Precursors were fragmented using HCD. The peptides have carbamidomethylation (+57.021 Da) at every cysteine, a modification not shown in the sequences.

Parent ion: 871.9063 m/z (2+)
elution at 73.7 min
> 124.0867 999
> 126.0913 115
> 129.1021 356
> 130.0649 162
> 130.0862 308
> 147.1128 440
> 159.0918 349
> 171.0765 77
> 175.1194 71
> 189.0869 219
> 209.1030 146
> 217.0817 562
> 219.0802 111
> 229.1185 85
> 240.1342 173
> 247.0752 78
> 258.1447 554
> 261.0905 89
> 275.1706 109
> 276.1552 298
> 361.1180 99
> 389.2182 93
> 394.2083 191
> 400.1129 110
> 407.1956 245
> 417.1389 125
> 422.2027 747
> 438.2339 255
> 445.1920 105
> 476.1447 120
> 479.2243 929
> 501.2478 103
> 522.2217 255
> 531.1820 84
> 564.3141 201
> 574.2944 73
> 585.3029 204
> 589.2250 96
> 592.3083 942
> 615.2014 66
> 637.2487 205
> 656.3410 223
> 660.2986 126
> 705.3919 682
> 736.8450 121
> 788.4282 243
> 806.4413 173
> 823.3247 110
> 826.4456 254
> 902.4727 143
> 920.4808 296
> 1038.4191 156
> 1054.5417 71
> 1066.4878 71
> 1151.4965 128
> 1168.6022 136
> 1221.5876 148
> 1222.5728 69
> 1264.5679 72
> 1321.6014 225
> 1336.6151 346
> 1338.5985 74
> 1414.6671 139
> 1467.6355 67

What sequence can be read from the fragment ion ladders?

For precursor m/z 871.9063 and charge 2+: neutral mass 1741.798 Da.

Reading from the C-terminal end, the y series starts at water plus a proton (19.018):
y1 147.1128: +128.0950 = K
y2 276.1552: +129.0424 = E
y3 407.1956: +131.0404 = M
y4 522.2217: +115.0261 = D
y5 637.2487: +115.0270 = D
y6 823.3247: +186.0760 = W
y8 1038.4191: +215.0944 = a mass that would fit N + T, or Q + S
y9 1151.4965: +113.0774 = L/I
y11 1321.6014: +170.1049 = a mass that would fit A + V, or G + L/I
What is left from the last y ion to MH+: 421.20 = residues not identified by this step

b ions: N-terminus first, starting mass one proton (1.007):
b? 422.2027: +421.1954 = residues not identified by this step
b? 479.2243: +57.0216 = G
b? 592.3083: +113.0840 = L/I
b? 705.3919: +113.0836 = L/I
b? 806.4413: +101.0494 = T
b? 920.4808: +114.0395 = N
b? 1221.5876: +301.1068 = a mass that would fit D + W
b? 1336.6151: +115.0275 = D
Step from the last b ion to MH+ less water: 388.18 = residues not identified by this step

Together the steps give {421.1954}GLLTNWDDMEK, with each open stretch written as its mass. L stands for leucine or isoleucine, which have the same mass.

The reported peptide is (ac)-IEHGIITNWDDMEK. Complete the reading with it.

(ac)-IEH accounts for the 421.1954 gap (calc. 421.196).
The peptide's calculated mass is 1741.798 Da.

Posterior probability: 99%
Annotated peaks:
129.10 → y1-H2O
130.09 → y1-NH3
147.11 → y1
159.09 → imm. W
219.08 → internal DM-CO
247.08 → internal DM
258.14 → y2-H2O
261.09 → internal ME
276.16 → y2
394.21 → a3
407.20 → y3
417.14 → internal WDD
422.20 → b3
479.22 → b4
522.22 → y4
531.18 → internal NWDD
564.31 → a5
574.29 → b5-H2O
592.31 → b5
637.25 → y5
660.30 → b11-NH3++
705.39 → b6
788.43 → b7-H2O
806.44 → b7
823.32 → y6
902.47 → b8-H2O
920.48 → b8
1038.42 → y8
1151.50 → y9
1221.59 → b10
1321.60 → y11
1336.62 → b11